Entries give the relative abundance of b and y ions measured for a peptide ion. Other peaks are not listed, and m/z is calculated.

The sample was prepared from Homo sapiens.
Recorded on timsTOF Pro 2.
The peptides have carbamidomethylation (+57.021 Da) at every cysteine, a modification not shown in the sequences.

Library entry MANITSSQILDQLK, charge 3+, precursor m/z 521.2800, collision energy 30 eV
317.1278 33 b(3)
365.2289 91 y(6)++
503.2824 41 y(4)
531.2595 30 b(5)
616.3665 100 y(5)
618.2916 53 b(6)
729.4505 51 y(6)
833.3822 47 b(8)
944.5411 48 y(8)

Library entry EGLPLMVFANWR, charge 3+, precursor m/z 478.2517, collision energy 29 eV
397.2082 39 b(4)
475.2412 48 y(3)
510.2922 37 b(5)
546.2783 55 y(4)
641.3327 45 b(6)
693.3467 100 y(5)
740.4011 50 b(7)
792.4152 23 y(6)
923.4556 31 y(7)

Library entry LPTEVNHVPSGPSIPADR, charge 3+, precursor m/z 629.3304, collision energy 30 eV
290.1459 3 y(2)
312.1918 7 b(3)
361.1830 9 y(3)
378.2060 18 y(7)++
396.2060 30 b(7)++
406.7167 21 y(8)++
441.2344 12 b(4)
445.7402 44 b(8)++
458.2358 14 y(4)
494.2665 10 b(9)++
498.7591 100 y(10)++
537.7825 16 b(10)++
540.3028 10 b(5)
548.2933 10 y(11)++
566.2933 18 b(11)++
571.3198 9 y(5)
654.3457 9 b(6)
658.3357 8 b(13)++
658.3519 19 y(6)
673.8442 12 y(13)++
723.3784 5 y(14)++
755.4046 9 y(7)
763.4041 12 b(15)++
787.8997 7 y(15)++
791.4046 30 b(7)
812.4261 17 y(8)
838.4235 21 y(16)++
886.9500 9 y(17)++
890.4730 21 b(8)
899.4581 10 y(9)
996.5109 43 y(10)
1074.5579 6 b(10)
1095.5793 6 y(11)
1131.5793 10 b(11)

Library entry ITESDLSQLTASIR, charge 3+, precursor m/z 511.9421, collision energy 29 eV
344.1816 75 b(3)
375.2350 50 y(3)
446.2722 62 y(4)
546.2406 75 b(5)
547.3198 100 y(5)
659.3246 39 b(6)
660.4039 89 y(6)
987.4993 54 b(9)
988.5786 66 y(9)

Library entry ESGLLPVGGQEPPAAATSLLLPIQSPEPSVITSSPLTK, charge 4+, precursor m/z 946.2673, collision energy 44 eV
274.1034 36 b(3)
387.1874 38 b(4)
500.2715 23 b(5)
565.3268 71 y(11)++
597.3243 100 b(6)
678.3745 47 y(13)++
721.8905 43 y(14)++
733.4091 60 y(7)
846.4931 41 y(8)
890.9882 43 y(17)++
945.5615 36 y(9)
947.5302 53 y(18)++
1004.0723 42 y(19)++
1032.5935 14 y(10)
1067.5367 22 b(11)
1129.6464 13 y(11)
1154.6542 60 y(22)++
1332.6794 24 b(14)
1355.7417 21 y(13)
1442.7737 24 y(14)

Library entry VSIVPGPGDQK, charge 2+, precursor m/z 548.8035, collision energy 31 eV
300.1918 26 b(3)
390.1983 30 y(3)
399.2602 31 b(4)
544.2726 17 y(5)
601.2940 11 y(6)
698.3468 100 y(7)
797.4152 29 y(8)
997.5313 26 y(10)

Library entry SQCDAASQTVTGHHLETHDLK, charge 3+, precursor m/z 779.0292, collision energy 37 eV
216.0979 84 b(2)
376.1285 62 b(3)
512.2827 66 y(4)
562.1926 69 b(5)
613.3304 71 y(5)
644.3256 51 y(11)++
672.2859 29 b(13)++
693.8599 56 y(12)++
742.3730 62 y(6)
744.3837 15 y(13)++
797.3574 62 b(15)++
851.9290 100 y(15)++
887.4476 90 y(16)++
922.9661 60 y(17)++
980.4796 64 y(18)++
1038.4454 92 b(19)++
1060.4949 43 y(19)++
1129.5748 56 y(9)
1287.6440 86 y(11)
1487.7601 31 y(13)

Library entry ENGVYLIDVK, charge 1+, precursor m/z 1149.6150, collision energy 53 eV
361.2082 97 y(3)
400.1827 87 b(4)
474.2922 35 y(4)
563.2460 85 b(5)
587.3763 85 y(5)
676.3301 71 b(6)
750.4396 50 y(6)
789.4141 52 b(7)
904.4411 100 b(8)
906.5295 93 y(8)
1003.5095 56 b(9)
1020.5724 45 y(9)

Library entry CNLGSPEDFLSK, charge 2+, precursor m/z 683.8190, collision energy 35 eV
234.1448 17 y(2)
275.0808 47 b(2)
347.2289 17 y(3)
388.1649 72 b(3)
445.1864 31 b(4)
494.2973 27 y(4)
532.2184 35 b(5)
609.3243 25 y(5)
629.2712 18 b(6)
738.3668 16 y(6)
758.3138 14 b(7)
835.4196 64 y(7)
873.3407 11 b(8)
922.4517 56 y(8)
979.4731 100 y(9)
1092.5571 19 y(10)
1133.4932 15 b(10)
1206.6001 13 y(11)

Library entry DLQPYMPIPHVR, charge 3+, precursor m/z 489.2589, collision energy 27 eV
357.1768 73 b(3)
411.2463 11 y(3)
425.2418 57 y(7)++
508.2990 100 y(4)
555.2999 75 y(9)++
621.3831 70 y(5)
718.4359 92 y(6)
849.4764 58 y(7)
1012.5397 51 y(8)